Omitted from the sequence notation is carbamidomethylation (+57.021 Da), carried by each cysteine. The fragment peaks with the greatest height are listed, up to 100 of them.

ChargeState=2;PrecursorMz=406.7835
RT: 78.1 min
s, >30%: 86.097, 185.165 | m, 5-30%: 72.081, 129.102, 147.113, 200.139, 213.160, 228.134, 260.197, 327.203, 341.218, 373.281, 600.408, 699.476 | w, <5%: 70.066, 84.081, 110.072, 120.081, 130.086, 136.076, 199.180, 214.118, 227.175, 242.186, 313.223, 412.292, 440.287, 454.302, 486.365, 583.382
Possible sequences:
* LVNLLLK (prob. 99%)
Chemical formula: C39H73N9O9
Monoisotopic mass: 811.5531 Da
Mass error: -0.8 ppm
Matched intensity: 96%
Cleavages seen: 6 of 6
Order not shown by the fragments: none
Peak annotations: 86.097 = immonium L/I; 185.165 = a2; 72.081 = immonium V; 341.218 = int(NLL); 600.408 = y5; 228.134 = int(NL); 260.197 = y2; 213.160 = b2; 327.203 = b3; 373.281 = y3; 147.113 = y1; 200.139 = int(NL-CO); 699.476 = y6; 129.102 = y1-H2O; 84.081 = immonium K-NH3; 130.086 = y1-NH3; 214.118 = int(VN); 440.287 = b4; 486.365 = y4; 454.302 = int(NLLL); 227.175 = int(LL); 242.186 = y2-H2O; 199.180 = int(LL-CO); 583.382 = y5-NH3; 412.292 = a4

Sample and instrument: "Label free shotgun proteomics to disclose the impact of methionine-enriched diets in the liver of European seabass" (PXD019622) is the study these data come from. The sample under study is from Dicentrarchus labrax. European seabass juveniles were fed plant-based diets with four dietary methionine levels (0.77%, 1%, 1.36% and 1.66% w/w; 1% is the reference diet) for 85 days in triplicate tanks. Liver proteomes of three fish per tank (nine per diet) were compared by label-free shotgun proteomics to assess the hepatic response to methionine supplementation. The sample: material: liver; time: 85 days of feeding. For digestion, trypsin was used. The experiment used Q Exactive as its mass spectrometer.